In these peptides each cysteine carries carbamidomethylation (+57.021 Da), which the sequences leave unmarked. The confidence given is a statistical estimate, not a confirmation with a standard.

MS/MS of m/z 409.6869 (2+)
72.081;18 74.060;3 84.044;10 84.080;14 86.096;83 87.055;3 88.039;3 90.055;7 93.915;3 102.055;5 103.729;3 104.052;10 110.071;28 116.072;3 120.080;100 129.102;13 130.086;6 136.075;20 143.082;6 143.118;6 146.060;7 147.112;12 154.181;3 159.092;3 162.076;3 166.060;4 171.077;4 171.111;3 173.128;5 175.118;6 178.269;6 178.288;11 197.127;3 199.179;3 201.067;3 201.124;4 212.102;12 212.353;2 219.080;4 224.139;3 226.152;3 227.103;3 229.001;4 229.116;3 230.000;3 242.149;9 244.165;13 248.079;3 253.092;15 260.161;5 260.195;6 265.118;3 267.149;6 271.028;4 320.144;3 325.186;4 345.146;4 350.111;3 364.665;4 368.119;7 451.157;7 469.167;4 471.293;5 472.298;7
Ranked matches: not identified

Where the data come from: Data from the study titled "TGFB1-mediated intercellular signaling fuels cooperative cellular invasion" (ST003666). The sample is from Homo sapiens. Recorded for this sample: material: conditioned medium; strain: follower subpopulation. enzyme=trypsin. Instrument = Thermo Orbitrap Fusion Lumos Tribrid; fragmentation = HCD.